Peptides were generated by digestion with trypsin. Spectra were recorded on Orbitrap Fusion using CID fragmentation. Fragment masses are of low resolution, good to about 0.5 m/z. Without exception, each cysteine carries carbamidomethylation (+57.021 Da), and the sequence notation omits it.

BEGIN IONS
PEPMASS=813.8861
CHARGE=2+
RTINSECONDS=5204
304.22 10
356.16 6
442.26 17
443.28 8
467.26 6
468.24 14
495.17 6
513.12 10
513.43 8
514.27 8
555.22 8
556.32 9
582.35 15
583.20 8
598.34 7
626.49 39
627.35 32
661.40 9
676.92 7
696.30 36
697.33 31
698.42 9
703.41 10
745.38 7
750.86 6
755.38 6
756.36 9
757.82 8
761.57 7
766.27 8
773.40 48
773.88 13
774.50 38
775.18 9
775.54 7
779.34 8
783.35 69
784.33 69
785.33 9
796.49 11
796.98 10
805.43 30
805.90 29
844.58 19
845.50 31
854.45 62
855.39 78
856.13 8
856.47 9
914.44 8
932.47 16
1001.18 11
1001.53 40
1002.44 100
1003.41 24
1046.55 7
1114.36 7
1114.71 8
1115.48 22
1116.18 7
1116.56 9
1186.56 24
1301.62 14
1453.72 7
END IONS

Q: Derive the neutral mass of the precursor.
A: The neutral mass is 1625.758 Da, from (m/z − 1.00728) × 2.

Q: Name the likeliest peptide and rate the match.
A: LAAADALFASNDYER - 99%

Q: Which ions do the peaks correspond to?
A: y2+ 304.22 | b5+ 442.26 | y3+ 467.26 | b6-H2O+ 495.17 | b6+ 513.12 | y4+ 582.35 | a7+ 598.34 | b7+ 626.49 | y5+ 696.30 | a8+ 745.38 | b8-H2O+ 755.38 | y14++ 757.82 | y6-NH3+ 766.27 | b8+ 773.40 | y6+ 783.35 | b9+ 844.58 | y7+ 854.45 | y8+ 1001.53 | y9+ 1114.71

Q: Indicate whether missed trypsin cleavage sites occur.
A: Count: 0.